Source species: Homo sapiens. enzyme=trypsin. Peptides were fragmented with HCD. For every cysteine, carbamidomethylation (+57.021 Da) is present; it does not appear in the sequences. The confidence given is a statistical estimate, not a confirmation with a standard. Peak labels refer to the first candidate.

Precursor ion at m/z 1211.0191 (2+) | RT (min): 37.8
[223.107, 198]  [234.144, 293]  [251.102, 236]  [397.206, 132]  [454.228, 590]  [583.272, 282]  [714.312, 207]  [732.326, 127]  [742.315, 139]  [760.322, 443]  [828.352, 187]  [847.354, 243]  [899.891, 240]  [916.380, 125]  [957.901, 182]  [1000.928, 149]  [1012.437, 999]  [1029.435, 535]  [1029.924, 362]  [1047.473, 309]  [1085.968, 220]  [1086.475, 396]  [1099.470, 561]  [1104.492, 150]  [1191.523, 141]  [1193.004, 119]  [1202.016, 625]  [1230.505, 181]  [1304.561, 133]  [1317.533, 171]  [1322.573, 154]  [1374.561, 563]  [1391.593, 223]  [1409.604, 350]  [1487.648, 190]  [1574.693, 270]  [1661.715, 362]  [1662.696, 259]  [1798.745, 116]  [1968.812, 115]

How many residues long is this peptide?
23 residues long.

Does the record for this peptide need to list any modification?
Yes, list deamidation on N6.

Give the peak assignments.
234.144 (y2 +SK); 397.206 (y3 +Y); 454.228 (y4 +G); 583.272 (y5 +E); 714.312 (y6 +M); 828.352 (y7 +N); 1012.437 (y9 +PS); 1099.470 (y10 +S); 1230.505 (y11 +M); 1317.533 (y12 +S); 1374.561 (y13 +G); 1487.648 (y14 +L); 1574.693 (y15 +S); 1661.715 (y16 +S); 899.891 (y17^2 +H); 1000.928 (y19^2 +SN[Deamidated]); 1029.435 (y20^2 +G); 1085.968 (y21^2 +I); 251.102 (b2 +SY); 760.322 (b7); 847.354 (b8 +S); 1047.473 (b10 +SL); 1104.492 (b11 +G); 1191.523 (b12 +S); 1322.573 (b13 +M); 1409.604 (b14 +S); 742.315 (b7-H2O); 916.380 (b9-H2O); 1086.475 (b11-H2O); 1304.561 (b13-H2O); 1391.593 (b14-H2O); 223.107 (a2); 732.326 (a7); 1202.016 (precursor-H2O^2)

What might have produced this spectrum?
SYIGSN[Deamidated]HSSLGSMSPSNMEGYSK
Match confidence: high
Other contenders: -

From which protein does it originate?
Coxsackievirus and adenovirus receptor (CXADR, P78310), residues 293 to 315.

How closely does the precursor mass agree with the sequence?
The calculated value is m/z 1211.0203, and the resulting error is -1.0 ppm.

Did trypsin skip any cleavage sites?
No site was missed.